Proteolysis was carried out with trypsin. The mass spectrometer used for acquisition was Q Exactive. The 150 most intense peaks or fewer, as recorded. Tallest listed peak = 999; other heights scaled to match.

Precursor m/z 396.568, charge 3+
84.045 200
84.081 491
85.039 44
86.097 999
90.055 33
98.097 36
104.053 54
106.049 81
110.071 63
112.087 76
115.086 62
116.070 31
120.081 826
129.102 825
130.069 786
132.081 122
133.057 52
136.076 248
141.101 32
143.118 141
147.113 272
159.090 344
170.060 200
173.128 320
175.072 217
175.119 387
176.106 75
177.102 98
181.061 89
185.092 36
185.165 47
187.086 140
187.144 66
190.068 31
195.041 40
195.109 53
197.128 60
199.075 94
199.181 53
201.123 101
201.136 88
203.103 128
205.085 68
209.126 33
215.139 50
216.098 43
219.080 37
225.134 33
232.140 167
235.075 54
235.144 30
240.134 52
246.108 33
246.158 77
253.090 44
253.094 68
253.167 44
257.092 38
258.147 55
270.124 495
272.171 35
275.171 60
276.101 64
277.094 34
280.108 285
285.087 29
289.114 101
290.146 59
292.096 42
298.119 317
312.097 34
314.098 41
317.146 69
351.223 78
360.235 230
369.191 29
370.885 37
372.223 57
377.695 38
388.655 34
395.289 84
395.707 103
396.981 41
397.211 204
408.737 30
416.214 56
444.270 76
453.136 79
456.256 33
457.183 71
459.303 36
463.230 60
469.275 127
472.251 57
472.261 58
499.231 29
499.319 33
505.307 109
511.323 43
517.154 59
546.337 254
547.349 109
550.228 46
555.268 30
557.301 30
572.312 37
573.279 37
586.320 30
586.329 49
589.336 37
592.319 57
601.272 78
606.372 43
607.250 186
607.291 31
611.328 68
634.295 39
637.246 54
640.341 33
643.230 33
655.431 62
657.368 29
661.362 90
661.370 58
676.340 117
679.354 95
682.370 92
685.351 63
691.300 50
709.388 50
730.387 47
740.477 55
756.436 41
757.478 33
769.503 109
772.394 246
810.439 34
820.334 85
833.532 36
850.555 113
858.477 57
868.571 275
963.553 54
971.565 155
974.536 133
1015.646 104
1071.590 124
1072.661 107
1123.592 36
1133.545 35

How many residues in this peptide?
Its length is 10 residues.

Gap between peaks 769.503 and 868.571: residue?
Spacing 99.068 -> valine (V), residue mass 99.068.

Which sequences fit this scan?
DGFVIRKPQK
Match confidence: almost certain
Other contenders: none close

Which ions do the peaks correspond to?
| m/z | ion |
|---|---|
| 147.113 | y1 |
| 275.171 | y2 |
| 372.223 | y3 |
| 769.503 | y6 |
| 868.571 | y7 |
| 1015.646 | y8 |
| 1072.661 | y9 |
| 408.737 | b7 2+ |
| 129.102 | y1-H2O |
| 258.147 | y2-NH3 |
| 84.045 | Q-NH3 immonium |
| 84.081 | K-NH3 immonium |
| 86.097 | L/I immonium |
| 112.087 | R-NH3 immonium |
| 120.081 | F immonium |

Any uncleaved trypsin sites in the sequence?
The count is 1, after R6.

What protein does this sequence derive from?
Ribosomal protein L19 (LOC112274873, A9SUU6, Physcomitrium patens), residues 47 to 56 (not unique: other genes encoding it, 6).

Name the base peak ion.
The signal at m/z 86.097 corresponds to L/I immonium, namely the immonium ion of leucine or isoleucine.

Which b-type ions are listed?
b7.